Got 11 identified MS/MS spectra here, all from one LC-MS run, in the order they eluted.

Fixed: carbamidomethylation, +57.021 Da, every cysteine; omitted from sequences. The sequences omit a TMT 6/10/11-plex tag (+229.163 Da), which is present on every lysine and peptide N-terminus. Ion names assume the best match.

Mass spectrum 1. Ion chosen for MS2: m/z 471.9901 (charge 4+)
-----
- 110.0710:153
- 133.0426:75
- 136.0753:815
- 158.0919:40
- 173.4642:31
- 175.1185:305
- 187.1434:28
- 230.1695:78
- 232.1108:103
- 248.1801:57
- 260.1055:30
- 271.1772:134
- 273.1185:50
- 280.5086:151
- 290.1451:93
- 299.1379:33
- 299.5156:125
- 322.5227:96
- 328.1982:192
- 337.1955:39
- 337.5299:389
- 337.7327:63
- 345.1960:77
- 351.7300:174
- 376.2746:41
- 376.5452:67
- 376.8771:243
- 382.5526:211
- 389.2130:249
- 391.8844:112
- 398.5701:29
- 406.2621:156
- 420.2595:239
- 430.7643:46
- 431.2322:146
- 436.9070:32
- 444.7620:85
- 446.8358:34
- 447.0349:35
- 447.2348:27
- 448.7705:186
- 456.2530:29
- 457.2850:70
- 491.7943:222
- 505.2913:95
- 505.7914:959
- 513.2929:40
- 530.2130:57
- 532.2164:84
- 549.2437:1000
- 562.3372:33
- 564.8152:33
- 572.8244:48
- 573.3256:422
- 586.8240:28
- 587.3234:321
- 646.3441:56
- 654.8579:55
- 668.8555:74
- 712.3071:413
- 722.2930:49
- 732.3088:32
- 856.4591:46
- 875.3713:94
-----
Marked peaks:
- 549.2437: y4
- 505.7914: b5++
- 136.0753: imm. Y
- 712.3071: y5
- 337.5299: b5+++
- 587.3234: b6++
- 175.1185: y1
- 389.2130: y3
- 420.2595: b3++
- 448.7705: b4++
- 351.7300: b2++
- 110.0710: imm. H
- 280.5086: b3+++
- 299.5156: b4+++
- 391.8844: b6+++
- 232.1108: CV-CO internal
- 875.3713: y6
- 290.1451: y2
- 532.2164: y4-NH3
- 230.1695: cleaved tag
- 345.1960: b1
- 133.0426: imm. C(cam)
- 668.8555: b7++
- 273.1185: y2-NH3
- 158.0919: y1-NH3
- 260.1055: CV internal
Sequence: DKHGNYYCVDR
Confidence in the match: 99%
Matched intensity: 67%; Taxon: Chaetomium thermophilum; Residues the ladder does not order: none

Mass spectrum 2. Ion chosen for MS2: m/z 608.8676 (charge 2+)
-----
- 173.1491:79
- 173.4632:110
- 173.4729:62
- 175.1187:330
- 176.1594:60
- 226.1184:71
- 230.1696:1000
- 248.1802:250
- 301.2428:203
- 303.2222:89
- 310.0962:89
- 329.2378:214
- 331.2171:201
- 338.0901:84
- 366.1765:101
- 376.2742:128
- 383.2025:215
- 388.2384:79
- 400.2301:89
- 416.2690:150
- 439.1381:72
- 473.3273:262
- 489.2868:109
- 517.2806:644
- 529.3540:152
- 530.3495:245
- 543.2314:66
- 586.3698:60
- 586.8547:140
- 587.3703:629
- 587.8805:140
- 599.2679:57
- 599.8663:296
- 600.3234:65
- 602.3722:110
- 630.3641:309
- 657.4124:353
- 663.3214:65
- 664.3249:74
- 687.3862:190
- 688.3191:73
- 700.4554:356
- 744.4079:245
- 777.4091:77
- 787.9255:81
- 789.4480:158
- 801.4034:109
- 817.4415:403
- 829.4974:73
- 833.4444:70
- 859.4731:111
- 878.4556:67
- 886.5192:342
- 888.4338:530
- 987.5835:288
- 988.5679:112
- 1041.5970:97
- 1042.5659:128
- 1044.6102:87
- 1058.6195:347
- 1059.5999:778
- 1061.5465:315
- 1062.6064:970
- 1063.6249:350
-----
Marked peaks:
- 230.1696: cleaved tag
- 517.2806: b3
- 587.3703: y4
- 700.4554: y5
- 886.5192: y7
- 630.3641: b4
- 599.8663: precursor-H2O++
- 473.3273: y2
- 530.3495: y3
- 744.4079: b6
- 331.2171: b1
- 687.3862: b5
- 376.2742: y1
- 602.3722: a4
- 489.2868: a3
- 303.2222: a1
- 388.2384: b2
- 829.4974: y6
Sequence: TGEIGGPK
Confidence in the match: 99%
Matched intensity: 38%; Taxon: Chaetomium thermophilum; Residues the ladder does not order: none
Likely interfering peptide: VSIQCPQR, 2+, precursor 608.84. Ions: y1 175.1187, y3 400.2301, b2 416.2690, b3 529.3540, b4 657.4124, y5 688.3191, y6 801.4034, b5 817.4415, y7 888.4338

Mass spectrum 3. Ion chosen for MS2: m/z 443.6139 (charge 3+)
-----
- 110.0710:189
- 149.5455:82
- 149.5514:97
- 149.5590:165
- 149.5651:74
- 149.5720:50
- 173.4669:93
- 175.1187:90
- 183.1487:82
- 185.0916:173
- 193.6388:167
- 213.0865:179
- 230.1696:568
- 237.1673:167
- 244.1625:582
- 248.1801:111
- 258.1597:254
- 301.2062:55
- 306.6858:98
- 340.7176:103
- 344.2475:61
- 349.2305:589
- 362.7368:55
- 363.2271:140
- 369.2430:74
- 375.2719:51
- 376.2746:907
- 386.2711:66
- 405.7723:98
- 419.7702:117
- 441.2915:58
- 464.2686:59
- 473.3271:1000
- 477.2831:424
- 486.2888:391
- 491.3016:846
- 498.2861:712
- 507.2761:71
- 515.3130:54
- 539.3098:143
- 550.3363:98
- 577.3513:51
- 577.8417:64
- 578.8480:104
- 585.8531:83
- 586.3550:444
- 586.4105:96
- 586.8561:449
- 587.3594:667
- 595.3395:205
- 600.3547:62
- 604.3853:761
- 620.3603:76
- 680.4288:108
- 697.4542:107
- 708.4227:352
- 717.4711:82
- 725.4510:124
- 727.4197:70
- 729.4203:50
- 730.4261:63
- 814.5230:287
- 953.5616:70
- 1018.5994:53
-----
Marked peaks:
- 376.2746: y1
- 491.3016: y2
- 604.3853: y3
- 498.2861: b2-NH3
- 587.3594: y3-NH3
- 230.1696: cleaved tag
- 477.2831: b6++
- 708.4227: b4-NH3
- 814.5230: y5
- 258.1597: b2++
- 595.3395: b3-NH3
- 193.6388: b1++
- 363.2271: b4++
- 725.4510: b4
- 419.7702: b5++
- 697.4542: a4
- 306.6858: b3++
- 717.4711: y4
- 953.5616: b6
- 386.2711: b1
- 515.3130: b2
Sequence: REPIIDK
Confidence in the match: 99%
Matched intensity: 51%; Taxon: Chaetomium thermophilum; Residues the ladder does not order: none

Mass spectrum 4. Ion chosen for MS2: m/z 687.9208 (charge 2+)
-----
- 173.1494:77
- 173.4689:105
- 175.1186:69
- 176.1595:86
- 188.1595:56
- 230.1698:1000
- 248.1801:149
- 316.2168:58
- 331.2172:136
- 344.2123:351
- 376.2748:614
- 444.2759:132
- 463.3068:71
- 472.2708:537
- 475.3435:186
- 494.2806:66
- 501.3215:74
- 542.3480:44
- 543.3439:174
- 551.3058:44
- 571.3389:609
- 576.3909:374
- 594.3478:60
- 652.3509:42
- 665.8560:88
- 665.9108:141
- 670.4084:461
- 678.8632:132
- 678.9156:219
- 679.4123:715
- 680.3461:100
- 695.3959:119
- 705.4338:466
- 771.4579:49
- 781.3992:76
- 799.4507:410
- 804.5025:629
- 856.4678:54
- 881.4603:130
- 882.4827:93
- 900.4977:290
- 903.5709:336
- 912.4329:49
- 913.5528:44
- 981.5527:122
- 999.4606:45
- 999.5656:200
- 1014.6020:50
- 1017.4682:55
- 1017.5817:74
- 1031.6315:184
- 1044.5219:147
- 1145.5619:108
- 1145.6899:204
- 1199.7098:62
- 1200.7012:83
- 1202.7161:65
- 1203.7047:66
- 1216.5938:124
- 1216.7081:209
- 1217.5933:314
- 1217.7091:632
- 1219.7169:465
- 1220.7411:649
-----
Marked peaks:
- 230.1698: cleaved tag
- 679.4123: precursor-NH3++
- 804.5025: y5
- 376.2748: y1
- 571.3389: b3
- 472.2708: b2
- 705.4338: y4
- 670.4084: b4
- 799.4507: b5
- 576.3909: y3
- 344.2123: b1
- 903.5709: y6
- 900.4977: b6
- 678.9156: precursor-H2O++
- 999.5656: b7
- 475.3435: y2
- 1031.6315: y7
- 543.3439: a3
- 444.2759: a2
- 981.5527: b7-H2O
- 882.4827: b6-H2O
- 316.2168: a1
- 1014.6020: y7-NH3
- 771.4579: a5
Sequence: NQVVETVK
Confidence in the match: 99%
Matched intensity: 61%; Taxon: Chaetomium thermophilum; Residues the ladder does not order: none
Likely interfering peptide: TYGETMSK, 2+, precursor 687.87. Ions: y2 463.3068, b2 494.2806, b3 551.3058, y3 594.3478, b4 680.3461, y4 695.3959, y6 881.4603, b6 912.4329, b7 999.4606, y7 1044.5219

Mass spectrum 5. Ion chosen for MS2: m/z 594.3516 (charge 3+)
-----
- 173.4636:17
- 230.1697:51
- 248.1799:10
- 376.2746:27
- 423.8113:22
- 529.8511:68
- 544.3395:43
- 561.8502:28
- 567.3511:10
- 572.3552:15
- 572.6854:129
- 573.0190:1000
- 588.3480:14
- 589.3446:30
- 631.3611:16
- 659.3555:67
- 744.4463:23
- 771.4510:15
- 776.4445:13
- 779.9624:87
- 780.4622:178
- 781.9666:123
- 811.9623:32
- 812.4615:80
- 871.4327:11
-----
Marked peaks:
- 573.0190: precursor-CH4SO+++
- 529.8511: y5-CH4SO++
- 659.3555: b5
- 230.1697: cleaved tag
- 561.8502: y5++
- 376.2746: y1
- 423.8113: y3++
- 631.3611: a5
- 588.3480: precursor-H2O+++
- 871.4327: b7-CH4SO
Sequence: GGSLDM[Oxidation]EIKK
Confidence in the match: 90%
Matched intensity: 62%; Taxon: Chaetomium thermophilum; Residues the ladder does not order: G1-D5, M6-E7, I8-K9

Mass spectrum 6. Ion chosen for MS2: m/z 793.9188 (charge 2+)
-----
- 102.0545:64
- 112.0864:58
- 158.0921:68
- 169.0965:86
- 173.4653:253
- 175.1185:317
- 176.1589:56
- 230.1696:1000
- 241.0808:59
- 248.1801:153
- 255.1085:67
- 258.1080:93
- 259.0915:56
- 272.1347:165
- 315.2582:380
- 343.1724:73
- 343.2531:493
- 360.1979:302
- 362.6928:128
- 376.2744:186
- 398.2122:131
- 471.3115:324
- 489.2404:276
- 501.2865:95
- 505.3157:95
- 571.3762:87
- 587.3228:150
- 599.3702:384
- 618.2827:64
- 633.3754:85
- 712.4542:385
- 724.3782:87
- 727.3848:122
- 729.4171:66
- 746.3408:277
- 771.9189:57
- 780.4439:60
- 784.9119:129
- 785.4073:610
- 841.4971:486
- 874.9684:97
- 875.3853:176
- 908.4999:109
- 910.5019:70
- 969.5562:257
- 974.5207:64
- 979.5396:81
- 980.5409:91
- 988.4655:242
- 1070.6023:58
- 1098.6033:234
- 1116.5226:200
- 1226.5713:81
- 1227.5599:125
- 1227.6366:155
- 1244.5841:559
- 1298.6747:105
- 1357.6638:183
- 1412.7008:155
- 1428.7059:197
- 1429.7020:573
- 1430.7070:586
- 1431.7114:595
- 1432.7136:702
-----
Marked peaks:
- 230.1696: cleaved tag
- 785.4073: precursor-NH3++
- 1244.5841: y10
- 343.2531: b1
- 841.4971: b5
- 712.4542: b4
- 599.3702: b3
- 315.2582: a1
- 471.3115: b2
- 175.1185: y1
- 360.1979: y3
- 746.3408: y6
- 489.2404: y4
- 969.5562: b6
- 988.4655: y8
- 1098.6033: b7
- 1116.5226: y9
- 875.3853: y7
- 272.1347: y2-NH3
- 1227.6366: b8
- 784.9119: precursor-H2O++
- 1227.5599: y10-NH3
- 1298.6747: b9
- 258.1080: EQ internal
- 571.3762: a3
- 1226.5713: y10-H2O
- 343.1724: y3-NH3
- 158.0921: y1-NH3
- 618.2827: y5
- 102.0545: imm. E
- 241.0808: EE-H2O internal
- 112.0864: imm. R-NH3
- 1070.6023: a7
- 259.0915: EE internal
Sequence: IQQLEQEEANR
Confidence in the match: 99%
Matched intensity: 61%; Taxon: Chaetomium thermophilum; Residues the ladder does not order: none

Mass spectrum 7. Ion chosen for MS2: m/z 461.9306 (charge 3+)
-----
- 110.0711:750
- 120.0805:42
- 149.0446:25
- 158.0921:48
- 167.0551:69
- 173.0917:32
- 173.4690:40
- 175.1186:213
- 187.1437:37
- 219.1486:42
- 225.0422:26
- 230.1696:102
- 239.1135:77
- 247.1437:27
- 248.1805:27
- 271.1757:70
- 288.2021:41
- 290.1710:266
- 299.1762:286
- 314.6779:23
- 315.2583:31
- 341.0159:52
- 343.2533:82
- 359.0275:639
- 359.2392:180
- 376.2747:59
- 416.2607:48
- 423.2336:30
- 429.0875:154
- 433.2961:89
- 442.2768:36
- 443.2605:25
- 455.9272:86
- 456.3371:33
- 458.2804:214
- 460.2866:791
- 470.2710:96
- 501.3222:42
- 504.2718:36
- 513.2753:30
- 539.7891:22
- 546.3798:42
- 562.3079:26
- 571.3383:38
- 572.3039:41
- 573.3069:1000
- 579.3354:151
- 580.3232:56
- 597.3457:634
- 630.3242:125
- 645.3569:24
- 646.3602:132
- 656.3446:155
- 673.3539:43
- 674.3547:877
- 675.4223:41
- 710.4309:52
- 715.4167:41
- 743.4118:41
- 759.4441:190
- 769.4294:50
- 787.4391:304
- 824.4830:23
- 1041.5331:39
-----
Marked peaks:
- 573.3069: b3
- 674.3547: b4
- 460.2866: y4
- 110.0711: imm. H
- 597.3457: y5
- 787.4391: b5
- 299.1762: y5++
- 290.1710: y5-H2O++
- 458.2804: b2
- 175.1186: y1
- 759.4441: a5
- 359.2392: y3
- 656.3446: b4-H2O
- 579.3354: y5-H2O
- 646.3602: a4
- 230.1696: cleaved tag
- 455.9272: precursor-H2O+++
- 343.2533: b1
- 239.1135: HT internal
- 271.1757: y2-NH3
- 580.3232: y5-NH3
- 710.4309: y6
- 769.4294: b5-H2O
- 158.0921: y1-NH3
- 288.2021: y2
- 1041.5331: y9
- 504.2718: b7-H2O++
- 442.2768: y4-H2O
- 173.0917: TA internal
- 315.2583: a1
- 423.2336: IHTA internal
- 513.2753: b7++
- 443.2605: y4-NH3
- 539.7891: b8-H2O++
Sequence: LDDTIHTALR
Confidence in the match: 99%
Matched intensity: 78%; Taxon: Chaetomium thermophilum; Residues the ladder does not order: none

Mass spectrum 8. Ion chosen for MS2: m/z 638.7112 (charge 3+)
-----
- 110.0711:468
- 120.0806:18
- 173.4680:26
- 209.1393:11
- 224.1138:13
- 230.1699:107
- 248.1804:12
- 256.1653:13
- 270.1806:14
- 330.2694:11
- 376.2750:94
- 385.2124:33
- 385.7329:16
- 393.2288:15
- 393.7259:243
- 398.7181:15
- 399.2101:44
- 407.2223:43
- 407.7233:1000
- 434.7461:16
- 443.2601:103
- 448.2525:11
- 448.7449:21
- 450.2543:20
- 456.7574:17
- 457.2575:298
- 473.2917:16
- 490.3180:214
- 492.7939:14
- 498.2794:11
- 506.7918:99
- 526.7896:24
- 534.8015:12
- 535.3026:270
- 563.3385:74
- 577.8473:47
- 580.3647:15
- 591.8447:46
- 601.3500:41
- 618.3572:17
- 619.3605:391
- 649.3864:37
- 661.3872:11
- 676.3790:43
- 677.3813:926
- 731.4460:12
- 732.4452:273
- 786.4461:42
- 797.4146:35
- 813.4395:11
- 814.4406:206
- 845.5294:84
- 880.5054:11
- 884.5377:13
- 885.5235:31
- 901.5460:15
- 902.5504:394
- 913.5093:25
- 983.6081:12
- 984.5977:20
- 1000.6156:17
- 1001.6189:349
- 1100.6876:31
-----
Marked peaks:
- 407.7233: b5++
- 677.3813: b4
- 110.0711: imm. H
- 902.5504: y6
- 619.3605: y3
- 1001.6189: y7
- 457.2575: b6++
- 732.4452: y4
- 535.3026: b8++
- 490.3180: y2
- 814.4406: b5
- 230.1699: cleaved tag
- 506.7918: b7++
- 376.2750: y1
- 845.5294: y5
- 563.3385: b3
- 591.8447: b9++
- 399.2101: b5-NH3++
- 786.4461: a5
- 601.3500: y3-H2O
- 649.3864: a4
- 797.4146: b5-NH3
- 1100.6876: y8
- 885.5235: y6-NH3
- 913.5093: b6
- 526.7896: b8-NH3++
- 448.7449: b6-NH3++
- 984.5977: y7-NH3
- 450.2543: b2
- 473.2917: y2-NH3
- 398.7181: b5-H2O++
- 393.2288: b1
- 270.1806: VGL internal
- 884.5377: y6-H2O
- 256.1653: VVG internal
- 983.6081: y7-H2O
- 498.2794: b7-NH3++
- 448.2525: b6-H2O++
Sequence: YGLNHVVGLIENK
Confidence in the match: 99%
Matched intensity: 88%; Taxon: Chaetomium thermophilum; Residues the ladder does not order: none

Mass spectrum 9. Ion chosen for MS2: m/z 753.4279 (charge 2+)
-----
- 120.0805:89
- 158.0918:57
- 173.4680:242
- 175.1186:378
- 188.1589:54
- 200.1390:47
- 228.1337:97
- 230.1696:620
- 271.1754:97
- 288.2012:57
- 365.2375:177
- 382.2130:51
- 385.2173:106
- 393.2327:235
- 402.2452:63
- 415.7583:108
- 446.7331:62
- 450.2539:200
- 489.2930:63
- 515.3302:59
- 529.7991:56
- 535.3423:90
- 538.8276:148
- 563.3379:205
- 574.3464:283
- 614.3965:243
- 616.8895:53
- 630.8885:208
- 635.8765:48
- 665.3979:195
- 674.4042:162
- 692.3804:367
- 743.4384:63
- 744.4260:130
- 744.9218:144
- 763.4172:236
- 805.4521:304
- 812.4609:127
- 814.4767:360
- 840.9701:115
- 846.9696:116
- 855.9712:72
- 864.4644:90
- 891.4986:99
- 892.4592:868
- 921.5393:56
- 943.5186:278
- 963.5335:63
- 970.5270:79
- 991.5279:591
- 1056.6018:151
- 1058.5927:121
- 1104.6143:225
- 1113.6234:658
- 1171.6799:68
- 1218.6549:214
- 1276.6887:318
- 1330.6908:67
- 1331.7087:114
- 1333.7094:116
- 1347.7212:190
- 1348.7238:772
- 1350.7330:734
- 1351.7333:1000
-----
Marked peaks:
- 892.4592: b6
- 1113.6234: y10
- 230.1696: cleaved tag
- 991.5279: b7
- 175.1186: y1
- 692.3804: b4
- 814.4767: y7
- 943.5186: y8
- 614.3965: y5
- 763.4172: b5
- 393.2327: b1
- 1104.6143: b8
- 1218.6549: b9
- 563.3379: b3
- 450.2539: b2
- 365.2375: a1
- 1056.6018: y9
- 744.9218: precursor-NH3++
- 744.4260: precursor-H2O++
- 385.2173: y3-NH3
- 271.1754: y2-NH3
- 228.1337: IN internal
- 535.3423: a3
- 864.4644: a6
- 963.5335: a7
- 743.4384: y6
- 402.2452: y3
- 515.3302: y4
- 288.2012: y2
- 158.0918: y1-NH3
- 200.1390: IN-CO internal
Sequence: YGIEAEVINLR
Confidence in the match: 99%
Matched intensity: 53%; Taxon: Chaetomium thermophilum; Residues the ladder does not order: none

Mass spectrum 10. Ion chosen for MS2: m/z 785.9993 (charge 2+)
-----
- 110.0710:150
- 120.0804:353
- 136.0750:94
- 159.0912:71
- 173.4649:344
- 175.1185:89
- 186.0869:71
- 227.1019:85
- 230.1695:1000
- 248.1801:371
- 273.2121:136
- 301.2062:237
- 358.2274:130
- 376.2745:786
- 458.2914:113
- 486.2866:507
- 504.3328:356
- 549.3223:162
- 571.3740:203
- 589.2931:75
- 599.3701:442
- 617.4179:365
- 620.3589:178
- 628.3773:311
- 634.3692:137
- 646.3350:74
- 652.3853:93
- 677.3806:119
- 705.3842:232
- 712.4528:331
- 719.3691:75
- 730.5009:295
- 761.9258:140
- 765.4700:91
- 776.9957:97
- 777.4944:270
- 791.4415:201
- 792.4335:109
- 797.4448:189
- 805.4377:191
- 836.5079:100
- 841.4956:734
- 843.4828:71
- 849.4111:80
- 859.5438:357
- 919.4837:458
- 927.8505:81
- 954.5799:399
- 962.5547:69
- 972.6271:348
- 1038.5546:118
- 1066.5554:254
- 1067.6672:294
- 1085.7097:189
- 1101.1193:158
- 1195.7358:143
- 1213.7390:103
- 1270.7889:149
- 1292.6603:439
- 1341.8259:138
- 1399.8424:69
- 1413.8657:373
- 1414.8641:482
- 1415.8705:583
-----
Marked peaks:
- 230.1695: cleaved tag
- 376.2745: y1
- 841.4956: b6
- 486.2866: b3
- 599.3701: b4
- 954.5799: b7
- 617.4179: y3
- 859.5438: y5
- 504.3328: y2
- 972.6271: y6
- 712.4528: b5
- 730.5009: y4
- 1067.6672: b8
- 301.2062: b1
- 571.3740: a4
- 1085.7097: y7
- 1270.7889: y9
- 273.2121: a1
- 358.2274: b2
- 458.2914: a3
- 776.9957: precursor-H2O++
- 186.0869: GQ internal
Sequence: AGQIIEILQK
Confidence in the match: 99%
Matched intensity: 49%; Taxon: Chaetomium thermophilum; Residues the ladder does not order: none

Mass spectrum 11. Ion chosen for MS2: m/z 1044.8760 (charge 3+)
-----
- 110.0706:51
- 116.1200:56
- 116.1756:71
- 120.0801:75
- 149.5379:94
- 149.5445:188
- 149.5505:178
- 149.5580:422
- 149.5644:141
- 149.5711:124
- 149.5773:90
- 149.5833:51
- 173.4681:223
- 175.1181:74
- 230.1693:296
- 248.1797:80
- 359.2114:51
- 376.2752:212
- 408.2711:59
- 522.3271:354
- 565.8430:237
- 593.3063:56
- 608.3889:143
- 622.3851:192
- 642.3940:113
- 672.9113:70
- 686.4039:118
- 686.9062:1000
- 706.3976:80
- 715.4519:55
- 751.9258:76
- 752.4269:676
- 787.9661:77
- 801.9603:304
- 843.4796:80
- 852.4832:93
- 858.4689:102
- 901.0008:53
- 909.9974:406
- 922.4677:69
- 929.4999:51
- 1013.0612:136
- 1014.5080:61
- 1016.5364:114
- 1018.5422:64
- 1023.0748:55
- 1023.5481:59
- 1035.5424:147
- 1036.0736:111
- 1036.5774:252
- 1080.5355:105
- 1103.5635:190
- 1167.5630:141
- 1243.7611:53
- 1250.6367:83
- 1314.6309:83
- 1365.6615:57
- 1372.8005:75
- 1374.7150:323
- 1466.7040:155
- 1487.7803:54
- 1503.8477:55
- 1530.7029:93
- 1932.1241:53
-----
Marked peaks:
- 686.9062: b8++
- 752.4269: b9++
- 909.9974: b12++
- 522.3271: b5++
- 801.9603: b10++
- 230.1693: cleaved tag
- 565.8430: b6++
- 622.3851: b7++
- 1103.5635: y11-CH4SO
- 1466.7040: y14-CH4SO
- 1167.5630: y11
- 1016.5364: y10-CH4SO
- 642.3940: y6-CH4SO
- 1080.5355: y10
- 858.4689: y8-CH4SO
- 1530.7029: y14
- 852.4832: b11++
- 1314.6309: y12
- 1250.6367: y12-CH4SO
- 843.4796: b11-H2O++
- 1372.8005: b8
- 120.0801: imm. F
- 175.1181: y1
- 922.4677: y8
- 1018.5422: b14-NH3++
- 1023.5481: precursor-CH4SO+++
- 408.2711: b3++
- 1365.6615: y13-CH4SO
- 593.3063: y5
- 1503.8477: b9
- 1243.7611: b7
- 929.4999: y9-CH4SO
Sequence: VKEIDSIEMVTDFSSATDLGM[Oxidation]TLR
Confidence in the match: 99%
Matched intensity: 59%; Taxon: Chaetomium thermophilum; Residues the ladder does not order: V1-E3, I4-D5, S15-A16, T17-L19, G20-L23

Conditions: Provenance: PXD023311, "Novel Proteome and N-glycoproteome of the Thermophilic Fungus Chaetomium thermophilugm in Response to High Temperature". Origin (species): Thermochaetoides thermophila. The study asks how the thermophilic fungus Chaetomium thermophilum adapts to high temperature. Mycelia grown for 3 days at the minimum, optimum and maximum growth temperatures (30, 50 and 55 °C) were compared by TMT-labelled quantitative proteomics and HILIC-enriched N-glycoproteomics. Experimental condition: strain: CGMCC 3.17990; material: mycelium; medium: CCM medium; time: 3 days growth; temperature: 30, 50 and 55 °C mixed in one TMT set; fraction: 1. The digest was prepared with trypsin. Precursors were fragmented using HCD; instrument: Q Exactive Plus.